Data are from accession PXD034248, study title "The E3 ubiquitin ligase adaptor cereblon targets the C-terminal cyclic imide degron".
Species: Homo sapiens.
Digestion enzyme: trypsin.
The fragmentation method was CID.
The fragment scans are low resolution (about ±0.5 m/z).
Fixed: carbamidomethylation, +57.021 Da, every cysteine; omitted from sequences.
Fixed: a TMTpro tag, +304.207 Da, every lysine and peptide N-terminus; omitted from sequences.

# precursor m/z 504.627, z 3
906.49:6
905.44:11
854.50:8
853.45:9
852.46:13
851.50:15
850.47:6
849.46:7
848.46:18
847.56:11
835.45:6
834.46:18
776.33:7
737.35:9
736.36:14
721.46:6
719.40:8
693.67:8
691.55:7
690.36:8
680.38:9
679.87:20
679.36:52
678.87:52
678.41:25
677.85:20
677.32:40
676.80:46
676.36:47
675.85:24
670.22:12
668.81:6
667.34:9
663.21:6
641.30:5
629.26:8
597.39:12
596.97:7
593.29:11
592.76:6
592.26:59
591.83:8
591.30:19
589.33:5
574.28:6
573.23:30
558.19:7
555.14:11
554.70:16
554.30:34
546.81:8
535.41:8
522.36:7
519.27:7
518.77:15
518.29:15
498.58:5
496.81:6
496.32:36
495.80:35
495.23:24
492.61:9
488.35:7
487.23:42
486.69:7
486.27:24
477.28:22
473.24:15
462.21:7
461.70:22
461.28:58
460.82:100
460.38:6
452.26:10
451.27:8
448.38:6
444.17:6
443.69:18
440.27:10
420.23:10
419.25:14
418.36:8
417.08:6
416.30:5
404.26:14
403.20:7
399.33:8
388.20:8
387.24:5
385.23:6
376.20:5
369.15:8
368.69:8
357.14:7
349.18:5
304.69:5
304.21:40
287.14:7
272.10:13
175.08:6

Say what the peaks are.
y1 (175.08) | y2(2+) (304.21) | y3 (736.36) | y5(2+) (460.82) | y6(2+) (518.77) | b2 (477.28) | b3 (592.26) | b4 (663.21) | b5 (776.33) | b6 (905.44) | y3-NH3 (719.40) | b6 13C (906.49)

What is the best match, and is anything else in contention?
{"GDDALEKR": "95%"}

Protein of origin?
Phosphoserine aminotransferase (PSAT1, Q9Y617), residues 312 to 319.

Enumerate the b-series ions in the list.
b2, b3, b4, b5 and b6.

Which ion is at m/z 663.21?
Ion: b4. m/z: 663.21. Corresponds to the first 4 residues (GDDA), charge 1+.

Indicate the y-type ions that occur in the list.
y1, y2, y3, y5 and y6.